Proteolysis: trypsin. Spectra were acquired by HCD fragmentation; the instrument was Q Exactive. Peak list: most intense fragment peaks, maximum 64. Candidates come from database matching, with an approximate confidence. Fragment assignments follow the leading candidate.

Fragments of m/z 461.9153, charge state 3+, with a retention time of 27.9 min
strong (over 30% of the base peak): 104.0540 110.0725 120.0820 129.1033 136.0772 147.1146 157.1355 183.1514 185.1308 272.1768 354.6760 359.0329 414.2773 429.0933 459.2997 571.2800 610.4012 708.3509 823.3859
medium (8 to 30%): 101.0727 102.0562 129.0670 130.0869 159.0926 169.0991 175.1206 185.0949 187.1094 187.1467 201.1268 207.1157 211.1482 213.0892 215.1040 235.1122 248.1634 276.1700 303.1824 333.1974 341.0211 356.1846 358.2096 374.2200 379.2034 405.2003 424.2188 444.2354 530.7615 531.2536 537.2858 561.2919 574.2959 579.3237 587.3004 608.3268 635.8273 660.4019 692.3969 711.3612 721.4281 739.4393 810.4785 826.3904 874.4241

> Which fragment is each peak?
175.1206 is y1; 272.1768 is y2; 574.2959 is y5; 711.3612 is y6; 356.1846 is y6²⁺; 874.4241 is y7; 530.7615 is y8²⁺; 587.3004 is y9²⁺; 635.8273 is y10²⁺; 424.2188 is y10³⁺; 211.1482 is b2; 183.1514 is a2; 101.0727 is imm Q; 110.0725 is imm H; 136.0772 is imm Y; 159.0926 is imm W

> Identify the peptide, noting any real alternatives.
IPLWYHSQSPR (prob. 99%)